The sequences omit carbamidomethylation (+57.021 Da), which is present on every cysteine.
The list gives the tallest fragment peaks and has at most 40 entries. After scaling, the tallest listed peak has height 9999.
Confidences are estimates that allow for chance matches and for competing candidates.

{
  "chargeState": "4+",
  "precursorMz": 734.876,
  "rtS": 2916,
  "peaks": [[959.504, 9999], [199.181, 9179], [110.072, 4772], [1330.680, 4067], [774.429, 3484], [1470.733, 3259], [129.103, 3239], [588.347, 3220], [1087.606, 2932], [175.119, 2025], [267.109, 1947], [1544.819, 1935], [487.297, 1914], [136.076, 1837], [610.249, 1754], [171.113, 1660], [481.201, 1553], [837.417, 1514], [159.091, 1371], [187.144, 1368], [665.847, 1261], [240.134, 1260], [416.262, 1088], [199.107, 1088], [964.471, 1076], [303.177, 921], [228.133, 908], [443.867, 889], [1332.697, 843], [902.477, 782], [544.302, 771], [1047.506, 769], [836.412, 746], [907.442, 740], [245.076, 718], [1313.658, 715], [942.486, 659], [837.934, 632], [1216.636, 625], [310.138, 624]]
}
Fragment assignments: 110.072 -> immonium H, 159.091 -> immonium W, 171.113 -> int(TP-CO), 175.119 -> y1, 199.107 -> int(TP), 199.181 -> a2, 228.133 -> int(LN), 245.076 -> int(DE), 267.109 -> int(HE), 303.177 -> y2, 416.262 -> y3, 481.201 -> int(DEVH), 487.297 -> y4, 544.302 -> y9++, 588.347 -> y5, 665.847 -> y11++, 774.429 -> y6, 836.412 -> b7, 837.417 -> y14++, 902.477 -> y7, 907.442 -> b8, 942.486 -> y8-NH3, 959.504 -> y8, 964.471 -> b9, 1047.506 -> b10-H2O, 1087.606 -> y9, 1216.636 -> y10, 1313.658 -> y11-NH3, 1330.680 -> y11, 1544.819 -> y13
First choice: LIDEVHEAGTPTETLNEKGQWTALQR
Estimated confidence: confident
Alternatives: none in contention
Modifications: none; Formula: C127H202N36O44; Backbone bonds with an ion: 16 of 25; Neutral mass: 2935.475 Da; Residues the ladder does not order: L1-E7, T10-T12, T14-L15

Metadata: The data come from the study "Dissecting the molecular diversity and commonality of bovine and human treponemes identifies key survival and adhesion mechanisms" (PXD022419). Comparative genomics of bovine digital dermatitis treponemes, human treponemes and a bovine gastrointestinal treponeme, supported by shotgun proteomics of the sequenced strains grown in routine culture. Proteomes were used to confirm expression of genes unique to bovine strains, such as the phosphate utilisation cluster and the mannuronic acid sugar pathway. Sample details: material: cell pellet. Protease: trypsin. Spectrometer: Q Exactive.